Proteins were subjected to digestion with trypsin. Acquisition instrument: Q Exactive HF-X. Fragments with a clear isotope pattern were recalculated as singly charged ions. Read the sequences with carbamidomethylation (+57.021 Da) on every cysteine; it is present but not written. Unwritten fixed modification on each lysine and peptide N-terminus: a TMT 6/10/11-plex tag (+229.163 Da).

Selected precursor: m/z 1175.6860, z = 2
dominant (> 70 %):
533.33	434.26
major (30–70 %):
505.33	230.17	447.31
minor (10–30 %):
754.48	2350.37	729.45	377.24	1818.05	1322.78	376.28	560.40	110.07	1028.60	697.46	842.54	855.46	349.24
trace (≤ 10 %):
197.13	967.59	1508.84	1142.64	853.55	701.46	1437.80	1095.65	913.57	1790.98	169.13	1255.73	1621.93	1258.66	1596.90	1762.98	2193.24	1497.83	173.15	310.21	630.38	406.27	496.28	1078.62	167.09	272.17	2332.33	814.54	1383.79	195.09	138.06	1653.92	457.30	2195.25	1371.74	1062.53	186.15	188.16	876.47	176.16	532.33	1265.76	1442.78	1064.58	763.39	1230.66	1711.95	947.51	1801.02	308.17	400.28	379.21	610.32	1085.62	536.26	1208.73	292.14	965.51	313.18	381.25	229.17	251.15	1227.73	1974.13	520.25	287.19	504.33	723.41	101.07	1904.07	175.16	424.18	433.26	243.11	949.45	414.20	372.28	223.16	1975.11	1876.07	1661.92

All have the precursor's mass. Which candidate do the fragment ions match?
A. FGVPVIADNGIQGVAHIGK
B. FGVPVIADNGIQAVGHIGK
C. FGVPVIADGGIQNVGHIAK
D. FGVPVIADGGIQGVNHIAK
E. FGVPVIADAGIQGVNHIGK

FGVPVIADGGIQNVGHIAK, labeled C.

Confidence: 0.99
Marked peaks:
- y1, 376.28
- y2, 447.31
- y3, 560.40
- y4, 697.46
- y5, 754.48
- y6, 853.55
- y7, 967.59
- y8, 1095.65
- y9, 1208.73
- y10, 1265.76
- y11, 1322.78
- y12, 1437.80
- y13, 1508.84
- y14, 1621.93
- y16, 1818.05
- y18, 1974.13
- b1, 377.24
- b2, 434.26
- b3, 533.33
- b4, 630.38
- b5, 729.45
- b6, 842.54
- b7, 913.57
- b8, 1028.60
- b9, 1085.62
- b10, 1142.64
- b11, 1255.73
- b12, 1383.79
- b13, 1497.83
- b14, 1596.90
- b15, 1653.92
- b16, 1790.98
- b17, 1904.07
- b18, 1975.11
- y8-NH3, 1078.62
- y16-NH3, 1801.02
- a1, 349.24
- a2, 406.27
- a3, 505.33
- a5, 701.46
- a6, 814.54
- a11, 1227.73
- a16, 1762.98
- a17, 1876.07
- parent, 2350.37
- int. GH-CO, 167.09
- int. VP-CO, 169.13
- int. GH, 195.09
- int. VP, 197.13
- int. HI-CO, 223.16
- int. QN, 243.11
- int. HI, 251.15
- int. GHI, 308.17
- int. PVI, 310.21
- int. PVIA, 381.25
- int. PVIAD, 496.28
- Imm-Q, 101.07
- Imm-H, 110.07
- tag ion, 230.17